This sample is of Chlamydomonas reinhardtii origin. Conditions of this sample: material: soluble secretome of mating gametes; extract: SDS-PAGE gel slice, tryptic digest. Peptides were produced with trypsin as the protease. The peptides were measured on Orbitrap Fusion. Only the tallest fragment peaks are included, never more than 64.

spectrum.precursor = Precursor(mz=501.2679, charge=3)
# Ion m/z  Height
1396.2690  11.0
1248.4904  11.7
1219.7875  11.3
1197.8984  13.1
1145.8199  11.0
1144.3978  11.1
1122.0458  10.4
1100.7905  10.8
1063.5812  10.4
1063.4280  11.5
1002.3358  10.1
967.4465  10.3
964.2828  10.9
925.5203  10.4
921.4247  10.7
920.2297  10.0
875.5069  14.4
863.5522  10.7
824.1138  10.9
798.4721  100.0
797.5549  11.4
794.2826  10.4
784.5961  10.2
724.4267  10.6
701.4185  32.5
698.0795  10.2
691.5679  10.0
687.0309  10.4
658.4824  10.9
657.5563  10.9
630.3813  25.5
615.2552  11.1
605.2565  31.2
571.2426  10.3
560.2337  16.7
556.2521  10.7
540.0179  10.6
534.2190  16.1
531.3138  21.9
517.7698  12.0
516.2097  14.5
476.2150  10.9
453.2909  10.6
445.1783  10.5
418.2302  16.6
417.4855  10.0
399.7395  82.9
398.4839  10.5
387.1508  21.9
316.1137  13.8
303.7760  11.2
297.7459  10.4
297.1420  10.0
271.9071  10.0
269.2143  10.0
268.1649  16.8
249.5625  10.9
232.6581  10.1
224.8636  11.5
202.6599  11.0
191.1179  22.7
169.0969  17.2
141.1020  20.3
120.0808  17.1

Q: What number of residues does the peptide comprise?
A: The peptide is 15 residues long.

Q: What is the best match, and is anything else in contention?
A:
  AFAEDAVPAVLEAAK, 0.99

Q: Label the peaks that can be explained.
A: 120.0808 Imm-F | 191.1179 a2 | 268.1649 AVP internal | 316.1137 AED internal | 387.1508 AEDA internal | 399.7395 y8^2 | 418.2302 y4 | 516.2097 b5-H2O | 531.3138 y5 | 534.2190 b5 | 605.2565 b6 | 630.3813 y6 | 701.4185 y7 | 798.4721 y8

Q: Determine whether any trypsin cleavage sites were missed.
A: No missed cleavages.

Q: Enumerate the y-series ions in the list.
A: y4, y5, y6, y7 and y8.

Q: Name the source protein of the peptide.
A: Leucine--tRNA ligase (CHLRE_06g293582v5, A0A2K3DQF5), residues 358 to 372.

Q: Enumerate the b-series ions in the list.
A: b5 and b6.